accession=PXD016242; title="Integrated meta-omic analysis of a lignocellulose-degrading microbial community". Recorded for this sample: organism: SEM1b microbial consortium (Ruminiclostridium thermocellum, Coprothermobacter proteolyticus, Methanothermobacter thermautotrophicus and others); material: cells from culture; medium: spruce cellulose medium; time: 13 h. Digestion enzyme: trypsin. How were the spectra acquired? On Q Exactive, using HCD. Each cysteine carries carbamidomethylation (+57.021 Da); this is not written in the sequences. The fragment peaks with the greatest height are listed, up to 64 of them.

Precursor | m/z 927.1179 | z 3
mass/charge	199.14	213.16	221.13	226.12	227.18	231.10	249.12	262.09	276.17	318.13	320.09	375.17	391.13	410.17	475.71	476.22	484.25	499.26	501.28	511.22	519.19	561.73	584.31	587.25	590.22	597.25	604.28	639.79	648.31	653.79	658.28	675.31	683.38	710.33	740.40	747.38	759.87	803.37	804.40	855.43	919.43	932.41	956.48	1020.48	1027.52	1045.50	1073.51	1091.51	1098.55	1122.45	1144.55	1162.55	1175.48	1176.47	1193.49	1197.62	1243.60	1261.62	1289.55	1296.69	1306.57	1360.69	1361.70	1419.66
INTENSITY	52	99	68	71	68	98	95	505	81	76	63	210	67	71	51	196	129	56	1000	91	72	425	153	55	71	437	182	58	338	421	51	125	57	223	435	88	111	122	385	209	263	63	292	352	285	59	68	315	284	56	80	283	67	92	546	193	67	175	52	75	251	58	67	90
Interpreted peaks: {"199.14": "int. VV", "213.16": "int. LV", "226.12": "int. PQ", "227.18": "int. IL", "276.17": "y2", "484.25": "y4-NH3", "501.28": "y4", "584.31": "y5-CH4SO", "648.31": "y5", "683.38": "y6-CH4SO", "740.40": "y7-CH4SO", "747.38": "y6", "804.40": "y7", "855.43": "y8-CH4SO", "919.43": "y8", "956.48": "y9-CH4SO", "1020.48": "y9", "1027.52": "y10-CH4SO", "1073.51": "y10-H2O", "1091.51": "y10", "1098.55": "y11-CH4SO", "1122.45": "b11", "1144.55": "y11-H2O", "1162.55": "y11", "1175.48": "b12-H2O", "1176.47": "b12-NH3", "1193.49": "b12", "1197.62": "y12-CH4SO", "1243.60": "y12-H2O", "1261.62": "y12", "1289.55": "b13-NH3", "1296.69": "y13-CH4SO", "1306.57": "b13", "1360.69": "y13", "1361.70": "y13 13C", "1419.66": "b14"}
Call: NMITGAAQM[+31.9898]DGAILVVAATDGVM[+15.9949]PQTR
Probability correct: 60%
Could also be: NM[+31.9898]ITGAAQMDGAILVVAATDGVM[+15.9949]PQTR (prob. 25%); another sequence or form (prob. 15%)
Positional isomers that this scan does not fully resolve.
Organism: Coprothermobacter proteolyticus
Measured neutral mass: 2778.332 Da